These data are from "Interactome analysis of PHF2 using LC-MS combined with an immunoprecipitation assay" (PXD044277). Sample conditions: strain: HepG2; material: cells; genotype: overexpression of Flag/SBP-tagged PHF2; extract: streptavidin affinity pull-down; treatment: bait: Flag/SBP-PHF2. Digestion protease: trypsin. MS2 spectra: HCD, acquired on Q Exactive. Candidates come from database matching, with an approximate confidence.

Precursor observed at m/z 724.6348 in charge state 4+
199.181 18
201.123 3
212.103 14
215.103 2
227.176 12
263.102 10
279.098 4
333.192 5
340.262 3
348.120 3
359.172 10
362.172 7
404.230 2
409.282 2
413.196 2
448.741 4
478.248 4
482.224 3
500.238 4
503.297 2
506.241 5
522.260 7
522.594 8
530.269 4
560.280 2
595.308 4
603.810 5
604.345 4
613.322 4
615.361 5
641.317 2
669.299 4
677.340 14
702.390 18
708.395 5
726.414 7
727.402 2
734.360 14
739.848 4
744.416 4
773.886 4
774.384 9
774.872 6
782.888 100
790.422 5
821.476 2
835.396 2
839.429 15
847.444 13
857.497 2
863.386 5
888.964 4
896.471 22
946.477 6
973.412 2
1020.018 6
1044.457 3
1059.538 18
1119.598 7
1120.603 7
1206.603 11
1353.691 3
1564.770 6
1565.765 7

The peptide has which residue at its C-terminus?
R, arginine.

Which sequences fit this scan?
LILSETSIFDVLPNFFYH[Carbamidomethyl]SNQVVR
Estimated probability: 90%

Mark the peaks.
y5 at 615.361, y6 at 702.390, y7 at 896.471, y7²⁺ at 448.741, y8 at 1059.538, y8²⁺ at 530.269, y9 at 1206.603, y9²⁺ at 603.810, y10²⁺ at 677.340, y11²⁺ at 734.360, y12 at 1564.770, y12²⁺ at 782.888, y12³⁺ at 522.260, y13²⁺ at 839.429, y14²⁺ at 888.964, y15²⁺ at 946.477, y16²⁺ at 1020.018, b2 at 227.176, b3 at 340.262, b7 at 744.416, b8 at 857.497, b10 at 1119.598, y12-H2O²⁺ at 773.886, b4-H2O at 409.282, a2 at 199.181, int(LS) at 201.123, int(PN) at 212.103, int(DV) at 215.103, int(FD) at 263.102, int(PNF) at 359.172, int(FDV) at 362.172, int(PNFF) at 506.241, int(PNFFYH[Carbamidomethyl]) at 863.386, y12³⁺ 13C at 522.594, b10 13C at 1120.603, y12 13C at 1565.765

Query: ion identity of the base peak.
The ion at m/z 782.888 is y12²⁺, corresponding to the last 12 residues (PNFFYHSNQVVR), charge 2+.

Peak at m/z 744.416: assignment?
The annotation at m/z 744.416 is b7, which stands for the first 7 residues (LILSETS), charge 1+.